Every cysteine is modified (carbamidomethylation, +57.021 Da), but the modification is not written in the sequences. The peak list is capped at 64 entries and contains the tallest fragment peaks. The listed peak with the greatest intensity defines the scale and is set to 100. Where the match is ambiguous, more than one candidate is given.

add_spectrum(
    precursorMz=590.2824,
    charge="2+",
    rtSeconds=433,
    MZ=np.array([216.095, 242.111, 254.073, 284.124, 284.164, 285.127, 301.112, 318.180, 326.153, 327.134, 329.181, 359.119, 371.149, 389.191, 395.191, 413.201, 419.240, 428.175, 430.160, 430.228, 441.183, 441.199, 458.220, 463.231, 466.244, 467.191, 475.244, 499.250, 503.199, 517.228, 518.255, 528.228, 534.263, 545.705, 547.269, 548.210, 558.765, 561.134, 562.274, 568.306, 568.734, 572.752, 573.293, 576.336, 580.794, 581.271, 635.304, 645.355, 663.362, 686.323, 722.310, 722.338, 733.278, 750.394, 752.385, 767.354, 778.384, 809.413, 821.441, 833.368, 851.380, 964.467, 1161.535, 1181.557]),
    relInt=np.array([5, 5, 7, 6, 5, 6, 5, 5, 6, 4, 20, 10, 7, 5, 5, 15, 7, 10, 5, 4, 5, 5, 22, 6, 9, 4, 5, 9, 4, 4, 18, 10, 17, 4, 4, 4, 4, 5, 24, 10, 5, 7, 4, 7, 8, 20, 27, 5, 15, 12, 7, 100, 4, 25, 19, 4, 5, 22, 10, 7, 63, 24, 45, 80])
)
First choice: TNLESTASNSR
How sure: very strong
Close rivals: none
Modifications: none
Formula: C45H78N16O21
Monoisotopic mass: 1178.5527 Da
Intensity explained: 40%
Backbone bonds with an ion: 6 of 10
Species: Saccharomyces cerevisiae
Neutral mass: 1178.550 Da
Order not shown by the fragments: T1-N2, S8-R11
Labelled peaks: y4 = 463.231, y5 = 534.263, y6 = 635.304, y7 = 722.338, y8 = 851.380, y9 = 964.467, b2 = 216.095, b3 = 329.181, b4 = 458.220, y5-NH3 = 517.228, y8-H2O = 833.368, b4-NH3 = 441.199, b5-NH3 = 528.228, a4 = 430.228, parent-H2O++ = 581.271

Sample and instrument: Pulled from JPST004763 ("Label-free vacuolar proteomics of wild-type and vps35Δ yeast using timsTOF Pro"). Sample from Saccharomyces cerevisiae. Proteins were digested with trypsin. Recorded on timsTOF Pro.